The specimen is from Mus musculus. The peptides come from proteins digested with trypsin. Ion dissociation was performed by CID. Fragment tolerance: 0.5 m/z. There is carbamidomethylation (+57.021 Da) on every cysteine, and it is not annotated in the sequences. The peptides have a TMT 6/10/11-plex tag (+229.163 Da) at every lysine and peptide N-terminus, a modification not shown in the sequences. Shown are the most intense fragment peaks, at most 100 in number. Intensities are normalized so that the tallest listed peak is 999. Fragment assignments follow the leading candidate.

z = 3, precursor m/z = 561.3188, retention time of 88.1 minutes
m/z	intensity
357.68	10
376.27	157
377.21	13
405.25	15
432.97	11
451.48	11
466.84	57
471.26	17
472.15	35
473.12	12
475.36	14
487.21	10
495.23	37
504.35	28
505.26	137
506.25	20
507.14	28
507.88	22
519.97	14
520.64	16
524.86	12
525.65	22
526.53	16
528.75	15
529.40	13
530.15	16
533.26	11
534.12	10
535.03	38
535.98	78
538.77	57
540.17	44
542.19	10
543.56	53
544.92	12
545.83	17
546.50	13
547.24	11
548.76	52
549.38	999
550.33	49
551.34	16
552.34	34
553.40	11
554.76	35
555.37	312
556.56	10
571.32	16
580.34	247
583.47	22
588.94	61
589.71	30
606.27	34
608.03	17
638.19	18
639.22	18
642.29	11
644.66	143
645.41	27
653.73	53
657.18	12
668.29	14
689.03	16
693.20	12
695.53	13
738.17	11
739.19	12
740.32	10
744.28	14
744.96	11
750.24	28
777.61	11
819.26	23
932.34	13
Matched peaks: {"y1+": 376.27, "y1+ iso1": 377.21, "b6++": 466.84, "b2-H2O+": 472.15, "b2-H2O+ iso1": 473.12, "b7++": 495.23, "y2+": 505.26, "y2+ iso1": 506.25, "b8++": 538.77, "precursor-H2O+++": 555.37, "b9-H2O++": 580.34, "y3+": 606.27, "b10++": 653.73, "y5+": 750.24, "b5+": 819.26}
Assignment: YPDTLLGSTEK
Chance of being right: 0.99
PTMs: only the fixed ones
Chemical formula: C70[13C]8H126N14[15N]2O24
Calculated mass: 1680.9340 Da
Bonds covered: 6 of 10
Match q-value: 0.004
Source protein: A-type voltage-gated potassium channel KCND3 (Kcnd3, Q9Z0V1)
Precursor neutral mass: 1680.935 Da